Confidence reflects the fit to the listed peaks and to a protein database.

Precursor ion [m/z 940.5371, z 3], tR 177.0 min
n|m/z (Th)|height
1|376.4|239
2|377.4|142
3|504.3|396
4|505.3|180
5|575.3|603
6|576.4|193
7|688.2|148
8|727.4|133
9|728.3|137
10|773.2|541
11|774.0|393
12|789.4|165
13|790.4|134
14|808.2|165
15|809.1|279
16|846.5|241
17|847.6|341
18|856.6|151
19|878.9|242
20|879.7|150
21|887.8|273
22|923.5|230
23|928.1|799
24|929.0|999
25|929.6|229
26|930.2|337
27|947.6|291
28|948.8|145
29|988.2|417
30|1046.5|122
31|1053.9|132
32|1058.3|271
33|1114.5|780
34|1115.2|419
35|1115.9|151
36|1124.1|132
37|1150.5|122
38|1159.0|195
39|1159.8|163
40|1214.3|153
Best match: (tmt)-LTALVEAQFDQVAGTVTGTLAQK(tmt) - 99%
Mods: a TMT 6/10/11-plex tag on the N-terminus and a TMT 6/10/11-plex tag on K23
Explained intensity: 45%
Source protein: Uncharacterized protein (PAPYR_1802, A0ABQ8US66)
Position in protein: 2841-2863
Organism: Paratrimastix pyriformis
Precursor neutral mass: 2818.589 Da
Order taken from the database: L1-V5, A7-V12, A13-T15, T19-L20
Fragment ions: 376.4 = y1 | 504.3 = y2 | 505.3 = y2+i | 575.3 = y3 | 576.4 = y3+i | 688.2 = y12(2+) or y4 | 727.4 = b5 | 773.2 = b12(2+) | 789.4 = y5 | 846.5 = y6 | 856.6 = b6 | 887.8 = b15(2+) | 928.1 = b16-18(2+) | 929.6 = y7-18 | 947.6 = y7 | 948.8 = y7+i | 1046.5 = y8 | 1159.0 = b21(2+)

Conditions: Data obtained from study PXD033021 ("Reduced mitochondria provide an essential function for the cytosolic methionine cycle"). Sampled organism(s): Paratrimastix pyriformis. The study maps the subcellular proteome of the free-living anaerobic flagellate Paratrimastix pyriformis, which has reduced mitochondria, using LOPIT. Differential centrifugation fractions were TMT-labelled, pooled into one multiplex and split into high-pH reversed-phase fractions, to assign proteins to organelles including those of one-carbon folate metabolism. Sample conditions: material: cells; tmt channels: differential centrifugation subcellular fractions (LOPIT). The digesting enzyme was trypsin. For these measurements the instrument was Orbitrap Fusion and fragmentation was done by CID. Low-resolution MS/MS; allow 0.5 m/z on fragment masses.